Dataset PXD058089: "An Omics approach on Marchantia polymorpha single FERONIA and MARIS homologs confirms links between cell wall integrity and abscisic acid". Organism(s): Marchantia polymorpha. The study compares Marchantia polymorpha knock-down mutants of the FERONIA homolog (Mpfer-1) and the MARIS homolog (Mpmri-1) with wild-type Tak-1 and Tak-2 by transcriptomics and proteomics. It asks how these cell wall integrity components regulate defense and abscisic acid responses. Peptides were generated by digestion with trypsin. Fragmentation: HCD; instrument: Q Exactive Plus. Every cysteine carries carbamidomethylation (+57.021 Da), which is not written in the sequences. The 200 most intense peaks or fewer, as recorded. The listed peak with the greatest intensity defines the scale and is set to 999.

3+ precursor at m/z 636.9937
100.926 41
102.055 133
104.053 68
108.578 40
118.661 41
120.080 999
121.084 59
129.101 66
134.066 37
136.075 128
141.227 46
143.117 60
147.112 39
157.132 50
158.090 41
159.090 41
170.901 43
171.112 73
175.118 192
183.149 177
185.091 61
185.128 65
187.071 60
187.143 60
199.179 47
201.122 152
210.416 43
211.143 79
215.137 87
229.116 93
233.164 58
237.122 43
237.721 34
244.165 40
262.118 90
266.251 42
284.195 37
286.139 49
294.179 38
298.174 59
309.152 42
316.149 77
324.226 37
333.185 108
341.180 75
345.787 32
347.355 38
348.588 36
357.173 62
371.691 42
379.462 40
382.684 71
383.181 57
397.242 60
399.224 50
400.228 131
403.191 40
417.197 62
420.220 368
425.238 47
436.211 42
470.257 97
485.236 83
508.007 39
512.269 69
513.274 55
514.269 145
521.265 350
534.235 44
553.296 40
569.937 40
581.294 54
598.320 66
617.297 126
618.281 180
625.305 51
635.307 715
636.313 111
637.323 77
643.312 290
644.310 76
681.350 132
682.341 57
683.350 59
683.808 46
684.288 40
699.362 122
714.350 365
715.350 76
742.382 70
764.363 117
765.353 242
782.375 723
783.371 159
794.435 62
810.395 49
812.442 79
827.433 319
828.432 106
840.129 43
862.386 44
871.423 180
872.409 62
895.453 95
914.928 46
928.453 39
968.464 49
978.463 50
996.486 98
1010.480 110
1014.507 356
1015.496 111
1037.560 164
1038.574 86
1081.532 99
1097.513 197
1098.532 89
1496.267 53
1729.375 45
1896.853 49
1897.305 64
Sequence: LGLDAQTLSDIFNTSSAR, 0.99
Monoisotopic mass: 1907.9589 Da
Precursor error: +0.2 ppm
Explained intensity: 57%
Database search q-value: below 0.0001
Protein: 3-hydroxyisobutyrate dehydrogenase (AXG93_4762s1080, A0A176W1F7)
Position in protein: 264-281
Organism: Marchantia polymorpha
Order taken from the database: L1-G2, S16-A17
Marked peaks:
  175.118 y1
  333.185 y3
  420.220 y4
  521.265 y5
  635.307 y6
  782.375 y7
  895.453 y8
  1010.480 y9
  1097.513 y10
  171.112 b2
  284.195 b3
  399.224 b4
  470.257 b5
  598.320 b6
  699.362 b7
  812.442 b8
  1014.507 b10
  158.090 y1-17
  403.191 y4-17
  617.297 y6-18
  618.281 y6-17
  309.152 y6-18(2+)
  764.363 y7-18
  765.353 y7-17
  382.684 y7-18(2+)
  383.181 y7-17(2+)
  581.294 b6-17
  681.350 b7-18
  682.341 b7-17
  794.435 b8-18
  996.486 b10-18
  143.117 a2
  187.071 internal DA
  187.143 internal TL-28
  201.122 internal LS
  215.137 internal TL
  229.116 internal LD
  262.118 internal FN
  286.139 internal GLD
  316.149 internal LSD
  357.173 internal GLDA
  417.197 internal TLSD
  120.080 immonium F
  121.084 immonium F M+1
  636.313 y6 M+1
  783.371 y7 M+1